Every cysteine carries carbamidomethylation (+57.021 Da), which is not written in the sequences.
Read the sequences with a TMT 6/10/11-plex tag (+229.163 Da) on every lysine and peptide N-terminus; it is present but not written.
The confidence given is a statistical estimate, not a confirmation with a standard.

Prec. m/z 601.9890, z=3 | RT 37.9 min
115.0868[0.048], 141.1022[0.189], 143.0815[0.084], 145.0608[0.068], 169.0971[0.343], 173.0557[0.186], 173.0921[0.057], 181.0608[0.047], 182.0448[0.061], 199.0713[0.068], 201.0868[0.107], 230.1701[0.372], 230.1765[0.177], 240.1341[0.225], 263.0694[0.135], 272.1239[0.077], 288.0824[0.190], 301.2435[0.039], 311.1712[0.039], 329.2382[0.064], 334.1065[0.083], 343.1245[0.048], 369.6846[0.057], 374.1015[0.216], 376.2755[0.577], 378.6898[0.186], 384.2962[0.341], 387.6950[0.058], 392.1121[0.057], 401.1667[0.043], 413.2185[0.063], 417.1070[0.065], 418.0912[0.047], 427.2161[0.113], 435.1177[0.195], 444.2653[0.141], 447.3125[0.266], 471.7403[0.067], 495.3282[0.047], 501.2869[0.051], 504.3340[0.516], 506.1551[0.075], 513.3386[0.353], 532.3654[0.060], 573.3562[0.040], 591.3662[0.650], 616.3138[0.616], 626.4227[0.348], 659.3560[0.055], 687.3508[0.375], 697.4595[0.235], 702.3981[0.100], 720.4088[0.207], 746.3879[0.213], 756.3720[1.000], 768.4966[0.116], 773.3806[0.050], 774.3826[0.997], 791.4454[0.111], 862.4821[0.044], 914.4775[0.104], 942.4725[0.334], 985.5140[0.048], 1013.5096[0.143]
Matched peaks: 115.0868 is int AA-CO, 141.1022 is int PA-CO, 143.0815 is int AA, 145.0608 is int SG, 169.0971 is int PA, 173.0557 is int N[Deamidated]G, 173.0921 is int AE-CO, 201.0868 is int AE, 230.1701 is whole tag, 240.1341 is int PAA, 272.1239 is int AAE, 288.0824 is int N[Deamidated]GD, 301.2435 is a1, 311.1712 is int PAAA, 329.2382 is b1, 376.2755 is y1, 444.2653 is b2, 447.3125 is y2, 501.2869 is b3, 504.3340 is y3, 573.3562 is y4-H2O, 591.3662 is y4, 616.3138 is b4, 659.3560 is a5, 687.3508 is b5, 702.3981 is y5-H2O, 720.4088 is y5, 746.3879 is a6, 756.3720 is b6-H2O, 774.3826 is b6, 791.4454 is y6, 862.4821 is y7, 914.4775 is a8, 942.4725 is b8, 985.5140 is a9, 1013.5096 is b9
Potential peptides:
1. VN[Deamidated]GDASPAAAESGAK (0.99)
Mods: deamidation on N2 | Error: +2.0 ppm | Bonds covered: 13 of 14 | Protein match: Myristoylated alanine-rich C-kinase substrate (MARCKS, P29966) | Position in protein: 41-55

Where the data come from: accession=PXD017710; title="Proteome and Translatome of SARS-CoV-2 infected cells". Material from Homo sapiens was analysed. Sample conditions: run type: fraction series; material: cells; fraction: 1. The protease here was trypsin. Instrument: Q Exactive HF, HCD.